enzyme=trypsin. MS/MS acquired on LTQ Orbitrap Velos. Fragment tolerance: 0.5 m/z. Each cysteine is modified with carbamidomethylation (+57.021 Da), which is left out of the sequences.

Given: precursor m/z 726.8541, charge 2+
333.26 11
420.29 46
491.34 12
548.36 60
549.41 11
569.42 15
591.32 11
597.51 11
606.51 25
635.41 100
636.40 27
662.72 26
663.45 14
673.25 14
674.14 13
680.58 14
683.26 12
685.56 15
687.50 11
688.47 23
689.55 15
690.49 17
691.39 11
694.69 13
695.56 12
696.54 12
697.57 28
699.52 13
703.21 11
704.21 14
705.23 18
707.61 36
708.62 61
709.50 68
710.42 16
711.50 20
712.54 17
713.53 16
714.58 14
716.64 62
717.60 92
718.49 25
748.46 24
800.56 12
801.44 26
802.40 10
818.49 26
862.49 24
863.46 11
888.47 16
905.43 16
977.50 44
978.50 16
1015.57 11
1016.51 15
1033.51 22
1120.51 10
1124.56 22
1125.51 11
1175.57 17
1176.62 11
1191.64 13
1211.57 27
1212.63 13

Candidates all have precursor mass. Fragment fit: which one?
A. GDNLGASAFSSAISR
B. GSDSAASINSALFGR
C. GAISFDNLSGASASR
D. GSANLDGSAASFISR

C, namely GAISFDNLSGASASR.

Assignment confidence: 99%
Labelled peaks: 635.41 y7; 717.60 precursor-H2O++; 548.36 y6; 420.29 y4; 977.50 y10; 636.40 y7 isotope; 1211.57 y12; 818.49 b8; 801.44 b8-NH3; 606.51 y12++; 862.49 y9; 748.46 y8; 1124.56 y11; 1033.51 b11; 905.43 b9; 888.47 b9-NH3; 978.50 y10 isotope; 1016.51 b11-NH3; 1191.64 b13; 1212.63 y12 isotope; 491.34 y5; 333.26 y3; 549.41 y6 isotope; 863.46 y9 isotope; 591.32 b6; 1125.51 y11 isotope; 1015.57 b11-H2O; 802.40 b8-NH3 isotope; 1120.51 b12